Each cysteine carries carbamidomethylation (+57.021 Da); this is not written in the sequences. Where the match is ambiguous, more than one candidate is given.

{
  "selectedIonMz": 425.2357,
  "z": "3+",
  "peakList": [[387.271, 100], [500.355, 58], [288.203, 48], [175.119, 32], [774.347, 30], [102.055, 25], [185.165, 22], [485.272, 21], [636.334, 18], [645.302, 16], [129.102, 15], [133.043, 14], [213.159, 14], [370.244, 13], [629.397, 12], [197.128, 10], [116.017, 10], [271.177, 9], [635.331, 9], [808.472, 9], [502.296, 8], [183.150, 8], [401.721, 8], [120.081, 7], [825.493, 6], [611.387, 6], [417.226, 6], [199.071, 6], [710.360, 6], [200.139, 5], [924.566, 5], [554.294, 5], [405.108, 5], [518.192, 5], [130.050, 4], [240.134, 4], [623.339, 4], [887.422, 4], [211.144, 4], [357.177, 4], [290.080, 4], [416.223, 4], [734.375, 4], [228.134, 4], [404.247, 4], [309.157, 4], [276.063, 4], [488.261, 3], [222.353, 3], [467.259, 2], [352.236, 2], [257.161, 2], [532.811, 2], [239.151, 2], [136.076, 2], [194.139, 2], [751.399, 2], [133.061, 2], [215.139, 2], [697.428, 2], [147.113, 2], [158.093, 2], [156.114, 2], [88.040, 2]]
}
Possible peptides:
  KQLDCELVIR | 50%
  KQLDCEIVIR | 50%
Mass alone cannot separate the I and L versions.
Observed mass: 1272.685 Da
Explained peaks under the best match: 88.040 -> immonium D, 102.055 -> immonium E, 120.081 -> b2-H2O^2, 133.043 -> immonium C(cam), 158.093 -> y1-NH3, 175.119 -> y1, 185.165 -> LV-CO internal, 194.139 -> y3^2, 213.159 -> LV internal, 239.151 -> b2-H2O, 240.134 -> b2-NH3, 257.161 -> b2, 271.177 -> y2-NH3, 276.063 -> DC internal, 288.203 -> y2, 290.080 -> CE internal, 352.236 -> b3-H2O, 357.177 -> QLD internal, 370.244 -> b3, 387.271 -> y3, 405.108 -> DCE internal, 467.259 -> b4-H2O, 485.272 -> b4, 500.355 -> y4, 518.192 -> LDCE internal, 611.387 -> y5-H2O, 629.397 -> y5, 645.302 -> b5, 774.347 -> b6, 887.422 -> b7

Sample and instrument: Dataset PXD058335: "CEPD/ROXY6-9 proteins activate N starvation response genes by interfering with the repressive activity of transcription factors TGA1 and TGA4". The material is from Arabidopsis thaliana. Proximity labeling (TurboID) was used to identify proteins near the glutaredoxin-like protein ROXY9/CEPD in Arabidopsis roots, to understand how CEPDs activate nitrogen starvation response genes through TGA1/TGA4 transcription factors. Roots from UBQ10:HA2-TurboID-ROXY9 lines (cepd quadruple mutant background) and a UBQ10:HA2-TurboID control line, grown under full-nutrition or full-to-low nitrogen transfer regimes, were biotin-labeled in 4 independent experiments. Sample conditions: strain: Col-0; material: root; treatment: biotin 150 µM, 1 h; extract: streptavidin pull-down of biotinylated proteins. Proteins were cut into peptides with trypsin. Which instrument? Q Exactive HF. The software merged each recognised isotope cluster into one peak at charge 1.